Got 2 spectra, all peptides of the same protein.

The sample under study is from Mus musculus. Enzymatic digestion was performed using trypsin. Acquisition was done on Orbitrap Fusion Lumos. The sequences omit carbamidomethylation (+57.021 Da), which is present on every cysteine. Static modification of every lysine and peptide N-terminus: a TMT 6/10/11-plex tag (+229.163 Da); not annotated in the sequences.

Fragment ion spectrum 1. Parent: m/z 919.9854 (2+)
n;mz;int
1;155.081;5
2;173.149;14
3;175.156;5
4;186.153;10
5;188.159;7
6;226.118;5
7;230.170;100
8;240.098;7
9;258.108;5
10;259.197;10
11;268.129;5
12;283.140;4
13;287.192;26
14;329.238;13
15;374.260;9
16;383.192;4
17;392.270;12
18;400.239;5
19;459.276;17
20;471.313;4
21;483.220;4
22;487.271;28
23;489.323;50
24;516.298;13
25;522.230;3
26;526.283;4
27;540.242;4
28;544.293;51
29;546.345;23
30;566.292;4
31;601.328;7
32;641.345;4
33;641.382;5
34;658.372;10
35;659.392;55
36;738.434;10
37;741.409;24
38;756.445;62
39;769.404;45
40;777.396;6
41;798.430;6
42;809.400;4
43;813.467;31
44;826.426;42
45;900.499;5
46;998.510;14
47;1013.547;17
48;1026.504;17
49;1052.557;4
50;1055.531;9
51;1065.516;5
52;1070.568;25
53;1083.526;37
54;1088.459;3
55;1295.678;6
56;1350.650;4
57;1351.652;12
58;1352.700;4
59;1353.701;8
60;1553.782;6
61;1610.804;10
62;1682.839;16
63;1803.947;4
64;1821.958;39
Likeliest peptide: GP(ox)SGPQGP(ox)SGPP(ox)GP(ox)K
Conf.: probable, 90%
Ion assignments: 155.08 [int GP], 226.12 [int PQ], 230.17 [cleaved tag], 240.10 [int P(ox)SG-H2O], 258.11 [int P(ox)SG], 259.20 [a1], 268.13 [int GPP(ox)], 283.14 [int GPQ], 287.19 [b1], 400.24 [b2], 459.28 [a3], 471.31 [y2-H2O], 483.22 [int P(ox)SGPQ], 487.27 [b3], 489.32 [y2], 516.30 [a4], 526.28 [b4-H2O], 540.24 [int P(ox)SGPQG], 544.29 [b4], 546.35 [y3], 641.35 [b5], 641.38 [y4-H2O], 659.39 [y4], 741.41 [a6], 756.45 [y5], 769.40 [b6], 798.43 [a7], 809.40 [b7-NH3], 813.47 [y6], 826.43 [b7], 900.50 [y7], 998.51 [a9], 1013.55 [y8], 1026.50 [b9], 1052.56 [y9-H2O], 1055.53 [a10], 1065.52 [b10-H2O], 1070.57 [y9], 1083.53 [b10], 1295.68 [y11], 1350.65 [b13], 1352.70 [y12]

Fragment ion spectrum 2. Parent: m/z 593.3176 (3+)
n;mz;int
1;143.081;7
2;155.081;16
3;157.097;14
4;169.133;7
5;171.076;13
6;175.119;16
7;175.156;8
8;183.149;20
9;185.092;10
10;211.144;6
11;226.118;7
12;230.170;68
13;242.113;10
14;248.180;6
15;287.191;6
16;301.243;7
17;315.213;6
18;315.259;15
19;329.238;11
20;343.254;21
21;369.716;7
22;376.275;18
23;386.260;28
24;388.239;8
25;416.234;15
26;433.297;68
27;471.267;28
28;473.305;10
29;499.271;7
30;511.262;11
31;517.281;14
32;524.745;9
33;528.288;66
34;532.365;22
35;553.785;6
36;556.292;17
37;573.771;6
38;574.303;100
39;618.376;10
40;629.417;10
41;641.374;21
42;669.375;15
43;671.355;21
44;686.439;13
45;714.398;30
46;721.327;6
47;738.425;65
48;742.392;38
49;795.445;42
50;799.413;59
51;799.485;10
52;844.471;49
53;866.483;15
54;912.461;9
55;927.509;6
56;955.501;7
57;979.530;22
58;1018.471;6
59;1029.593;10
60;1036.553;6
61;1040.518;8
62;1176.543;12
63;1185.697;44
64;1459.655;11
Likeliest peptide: GETGPAGP(ox)AGPIGPAGAR
Conf.: probable, 90%
Ion assignments: 143.08 [int GP(ox)-CO], 155.08 [int GP], 157.10 [int P(ox)A-CO], 171.08 [int GP(ox)], 175.12 [y1], 183.15 [int PI-CO], 185.09 [int P(ox)A], 211.14 [int PI], 226.12 [int GPA], 230.17 [cleaved tag], 242.11 [int AGP(ox)], 287.19 [b1], 369.72 [y8²⁺], 388.24 [a2], 416.23 [b2], 471.27 [y5], 499.27 [b3-H2O], 511.26 [y6-NH3], 517.28 [b3], 528.29 [y6], 556.29 [b4-H2O], 574.30 [b4], 641.37 [y7], 671.36 [b5], 714.40 [a6], 738.43 [y8], 742.39 [b6], 795.45 [y9], 799.41 [b7], 866.48 [y10], 912.46 [b8], 979.53 [y11], 1036.55 [y12], 1040.52 [b10]

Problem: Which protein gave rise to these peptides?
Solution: Collagen alpha-1(I) chain (Col1a1, P11087).

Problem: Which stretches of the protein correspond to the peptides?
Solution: GPSGPQGPSGPPGPK (405-419), GETGPAGPAGPIGPAGAR (1056-1073).

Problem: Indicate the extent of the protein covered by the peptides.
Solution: Sequence coverage is 2% (33 of 1453 residues).